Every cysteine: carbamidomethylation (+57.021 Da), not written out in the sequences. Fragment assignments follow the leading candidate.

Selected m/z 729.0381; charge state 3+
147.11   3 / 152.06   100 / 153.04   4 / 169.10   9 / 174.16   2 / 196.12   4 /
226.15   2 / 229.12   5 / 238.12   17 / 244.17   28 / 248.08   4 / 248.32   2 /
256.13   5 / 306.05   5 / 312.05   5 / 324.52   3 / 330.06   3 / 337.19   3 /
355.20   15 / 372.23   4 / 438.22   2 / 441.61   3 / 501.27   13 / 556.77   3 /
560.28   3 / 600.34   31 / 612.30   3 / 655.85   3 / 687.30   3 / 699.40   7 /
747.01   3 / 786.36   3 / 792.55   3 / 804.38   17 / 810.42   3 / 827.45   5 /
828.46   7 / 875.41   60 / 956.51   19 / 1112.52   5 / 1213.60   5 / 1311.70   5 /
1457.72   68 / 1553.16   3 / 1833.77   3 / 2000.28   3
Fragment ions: b9 (875.41), y5 (600.34), y2 (244.17), y8 (956.51), internal PAS-H2O (238.12), b8 (804.38), y3-NH3 (355.20), y4 (501.27), internal AP (169.10), y6 (699.40), b12-H2O (1112.52), internal VE (229.12), y7 (827.45), internal PAS (256.13), y3 (372.23), y7-NH3 (810.42), internal PASVEQ (612.30), y12 2+ (655.85), y1 (147.11), b12-H2O 2+ (556.77), b8-H2O (786.36), b9 2+ (438.22), y2-H2O (226.15)
Best match: KSESEATAAPASVEQVVEQPK (prob. 99%)
Molecular formula: C92H153N25O36
Calculated mass: 2184.0910 Da
Cleavages seen: 10 of 20
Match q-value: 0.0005
Protein: Nucleolar protein 16 (CELE_F49E2.5, A0A4V0IKJ7)
Protein positions: 222-242
Species: Caenorhabditis elegans
Neutral mass: 2184.092 Da

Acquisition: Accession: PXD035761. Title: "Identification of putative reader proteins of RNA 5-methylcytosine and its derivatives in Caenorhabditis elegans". Derived from Caenorhabditis elegans. Conditions of this sample: material: whole worm lysate, RNA bait pulldown; time: gravid adult; medium: NGM plates with E. coli HB101. The proteins were cleaved with trypsin. Instrument for these spectra: Q Exactive. Peaks come from MaxQuant's processed lists, in which most multiply charged fragments are given as 1+.